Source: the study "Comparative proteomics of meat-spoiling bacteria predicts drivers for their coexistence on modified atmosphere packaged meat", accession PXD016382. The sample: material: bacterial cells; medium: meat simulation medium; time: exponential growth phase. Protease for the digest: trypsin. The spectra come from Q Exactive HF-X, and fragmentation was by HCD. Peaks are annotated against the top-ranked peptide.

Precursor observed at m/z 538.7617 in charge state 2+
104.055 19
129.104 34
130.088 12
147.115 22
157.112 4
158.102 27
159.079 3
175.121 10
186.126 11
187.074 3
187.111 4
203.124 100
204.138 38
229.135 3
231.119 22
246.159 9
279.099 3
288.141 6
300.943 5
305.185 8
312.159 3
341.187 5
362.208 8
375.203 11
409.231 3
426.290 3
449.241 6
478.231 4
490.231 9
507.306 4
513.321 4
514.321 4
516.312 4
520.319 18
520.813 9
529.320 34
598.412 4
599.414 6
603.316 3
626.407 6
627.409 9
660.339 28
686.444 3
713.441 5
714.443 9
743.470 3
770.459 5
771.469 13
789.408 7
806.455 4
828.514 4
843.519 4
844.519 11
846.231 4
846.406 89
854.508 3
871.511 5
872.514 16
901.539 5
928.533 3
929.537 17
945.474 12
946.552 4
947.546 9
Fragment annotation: 175.121 = y1 +R | 246.159 = y2 +A | 375.203 = y3 +E | 490.231 = y4 +D | 603.316 = y5 +I | 660.339 = y6 +G | 846.406 = y8 +GE | 945.474 = y9 +V | 231.119 = b2 +MV | 288.141 = b3 +G | 157.112 = y1-H2O | 229.135 = y2-NH3 | 203.124 = a2 | 159.079 = internal-GE-CO | 187.074 = internal-GE | 104.055 = immonium M
Top hit: MVGEGIDEAR
Estimated probability: 99%
Modified residues: none | Formula: C43H73N13O17S | Calculated monoisotopic mass: 1075.4968 Da | Error: +11.2 ppm | Share of listed intensity explained: 43% | Source protein: Quinone-dependent D-lactate dehydrogenase (dld, A0AB35FX32) | Residues: 387-396 | Taxon: Leuconostoc gelidum | Precursor neutral mass: 1075.509 Da
Probable co-eluting peptide: RLGVSLSGTGK/2 at m/z 537.82, with 147.115 = y1 | 204.138 = y2 | 305.185 = y3 | 362.208 = y4 | 426.290 = b4 | 449.241 = y5 | 513.321 = b5 | 626.407 = b6 | 713.441 = b7 | 770.459 = b8 | 871.511 = b9 | 928.533 = b10